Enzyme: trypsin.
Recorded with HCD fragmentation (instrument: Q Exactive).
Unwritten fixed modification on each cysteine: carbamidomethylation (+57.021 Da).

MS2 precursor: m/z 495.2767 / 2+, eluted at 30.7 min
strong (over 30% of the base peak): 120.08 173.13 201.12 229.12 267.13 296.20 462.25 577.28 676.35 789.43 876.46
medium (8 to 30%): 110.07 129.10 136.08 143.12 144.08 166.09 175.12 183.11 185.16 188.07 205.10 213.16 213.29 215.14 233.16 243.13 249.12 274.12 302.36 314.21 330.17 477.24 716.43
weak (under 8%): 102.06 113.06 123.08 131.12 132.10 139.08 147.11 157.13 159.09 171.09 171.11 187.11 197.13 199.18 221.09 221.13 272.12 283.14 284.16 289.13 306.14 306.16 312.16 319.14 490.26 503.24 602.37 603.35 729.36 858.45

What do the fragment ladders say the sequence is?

The precursor m/z of 495.2767 at charge 2+ translates to a neutral mass of 988.539 Da.

y series from the C-terminal end, starting value H2O + H+ (19.018):
y1 175.12: +156.10 = R
y2 306.16: +131.04 = M
y 462.25: +156.09 = a gap, perhaps R, or G + V
y 577.28: +115.03 = D
y 676.35: +99.07 = V
y 789.43: +113.08 = L/I
y 876.46: +87.03 = S
MH+ - last y ion: 113.09 = L/I

b ions: N-terminus first, starting mass one proton (1.007):
b2 201.12: +200.11 = a gap, perhaps L/I + S, or T + V
b3 314.21: +113.09 = L/I

Result: LSLVD[156.09 Da]MR, incomplete where a mass is shown. Any L could be I.

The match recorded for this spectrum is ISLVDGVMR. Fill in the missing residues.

156.09 = GV (calculated 156.090)
Its calculated mass is 988.538 Da, and the precursor gives 988.539.

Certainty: confident, 99%
Explained peaks: a2 at 173.13, y1 at 175.12, b2-H2O at 183.11, int LV-CO at 185.16, b2 at 201.12, int LV at 213.16, int VDG at 272.12, y2-NH3 at 289.13, b3-H2O at 296.20, y2 at 306.16, b3 at 314.21, y6-NH3(2+) at 330.17, y4 at 462.25, y5 at 577.28, y6 at 676.35, y7 at 789.43, y8-H2O at 858.45, y8 at 876.46